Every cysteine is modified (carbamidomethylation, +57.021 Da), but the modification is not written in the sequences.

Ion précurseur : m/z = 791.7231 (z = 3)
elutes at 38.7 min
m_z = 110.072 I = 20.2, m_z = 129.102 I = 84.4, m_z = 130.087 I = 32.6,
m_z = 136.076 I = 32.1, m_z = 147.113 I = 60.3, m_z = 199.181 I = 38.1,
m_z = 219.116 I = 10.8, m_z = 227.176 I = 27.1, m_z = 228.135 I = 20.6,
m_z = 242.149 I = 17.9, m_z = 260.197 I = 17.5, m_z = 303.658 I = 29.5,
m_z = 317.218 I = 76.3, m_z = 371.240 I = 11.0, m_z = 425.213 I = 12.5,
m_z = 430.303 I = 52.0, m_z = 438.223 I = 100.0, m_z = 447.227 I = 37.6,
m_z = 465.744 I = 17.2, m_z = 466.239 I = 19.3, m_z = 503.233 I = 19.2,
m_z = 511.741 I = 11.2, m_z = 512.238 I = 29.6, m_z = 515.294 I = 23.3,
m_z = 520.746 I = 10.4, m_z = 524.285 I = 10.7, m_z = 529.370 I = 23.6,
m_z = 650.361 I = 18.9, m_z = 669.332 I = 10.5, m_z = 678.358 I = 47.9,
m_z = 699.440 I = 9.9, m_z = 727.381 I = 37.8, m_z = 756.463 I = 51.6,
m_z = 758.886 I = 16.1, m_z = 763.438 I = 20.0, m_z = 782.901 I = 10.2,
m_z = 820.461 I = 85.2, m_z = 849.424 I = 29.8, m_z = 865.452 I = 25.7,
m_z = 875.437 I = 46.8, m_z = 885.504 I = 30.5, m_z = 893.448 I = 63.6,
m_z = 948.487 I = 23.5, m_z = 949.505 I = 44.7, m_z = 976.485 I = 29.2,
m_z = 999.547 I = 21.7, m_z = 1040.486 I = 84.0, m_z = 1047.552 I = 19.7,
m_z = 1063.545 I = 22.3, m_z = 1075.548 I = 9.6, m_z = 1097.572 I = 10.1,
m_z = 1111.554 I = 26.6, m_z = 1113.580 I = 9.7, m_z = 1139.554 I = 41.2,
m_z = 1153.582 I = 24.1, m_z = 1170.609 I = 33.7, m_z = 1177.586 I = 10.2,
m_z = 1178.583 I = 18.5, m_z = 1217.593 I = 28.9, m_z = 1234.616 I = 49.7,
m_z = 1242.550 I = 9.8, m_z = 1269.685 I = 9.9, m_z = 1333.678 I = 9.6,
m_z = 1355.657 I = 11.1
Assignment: RLTGSYNTM[+15.9949]VGNNEGSM[+15.9949]VLGLK
ID confidence: 0.90
Runners-up: RLTGSYNTM[+15.9949]VGNNEGSM[+15.9949]VLGIK (confidence 0.05)
Leucine and isoleucine cannot be told apart here.
Elemental formula: C98H165N29O35S2
Mass error: +0.4 ppm
Share of listed intensity explained: 73%
Fragment ions (best match): y1-H2O = 129.10, y1-NH3 = 130.09, immonium Y = 136.08, y1 = 147.11, y2 = 260.20, y3 = 317.22, b3 = 371.24, y4 = 430.30, b8-H2O++ = 438.22, b8++ = 447.23, b9-H2O++ = 511.74, b5 = 515.29, b9++ = 520.75, y5 = 529.37, a6 = 650.36, b6 = 678.36, y7-CH4SO = 699.44, y8-CH4SO = 756.46, y7 = 763.44, y8 = 820.46, a8 = 865.45, b8-H2O = 875.44, y9-CH4SO = 885.50, b8 = 893.45, y9 = 949.51, b9-CH4SO = 976.49, y10-CH4SO = 999.55, b9 = 1040.49, y10 = 1063.55, b10-CH4SO = 1075.55, a10 = 1111.55, b10 = 1139.55, y12-CH4SO = 1170.61, y11 = 1177.59, y12-NH3 = 1217.59, y12 = 1234.62, y13-CH4SO = 1269.69, y13 = 1333.68

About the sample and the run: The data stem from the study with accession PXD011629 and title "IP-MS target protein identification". Sample conditions: material: SDS-PAGE gel band of immunoprecipitate; treatment: immunoprecipitation with monoclonal antibody; extract: antibody pull-down, in-gel digest. Proteolysis: trypsin. Dissociation method: HCD.